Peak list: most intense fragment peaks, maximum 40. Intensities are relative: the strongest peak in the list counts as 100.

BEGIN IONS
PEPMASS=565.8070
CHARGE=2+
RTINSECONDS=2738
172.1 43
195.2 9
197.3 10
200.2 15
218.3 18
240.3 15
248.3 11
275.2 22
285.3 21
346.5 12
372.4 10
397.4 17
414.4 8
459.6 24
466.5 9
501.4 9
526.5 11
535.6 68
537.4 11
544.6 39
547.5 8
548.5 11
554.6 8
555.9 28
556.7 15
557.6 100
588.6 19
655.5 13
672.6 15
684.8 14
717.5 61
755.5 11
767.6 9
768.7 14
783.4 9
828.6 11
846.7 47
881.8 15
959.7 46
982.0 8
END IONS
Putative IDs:
1) (+43.01)-QLEEEIKAK (confidence 80%)
2) something unlisted (confidence 20%)
Observed mass: 1129.599 Da
Fragment annotation:
218.3 y2
346.5 y3
459.6 y4
588.6 y5
717.5 y6
846.7 y7
959.7 y8
172.1 b1
285.3 b2
414.4 b3
672.6 b5
200.2 y2-H2O
828.6 y7-H2O
397.4 b3-NH3
526.5 b4-NH3
655.5 b5-NH3
767.6 b6-H2O

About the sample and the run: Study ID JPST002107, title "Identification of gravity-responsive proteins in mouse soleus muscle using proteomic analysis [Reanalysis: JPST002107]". The sample originates from Mus musculus. Proteins were proteolysed with trypsin. How were the spectra acquired? On LTQ Orbitrap Elite, using CID. Fragments were measured at unit resolution, so match them within 0.5 m/z.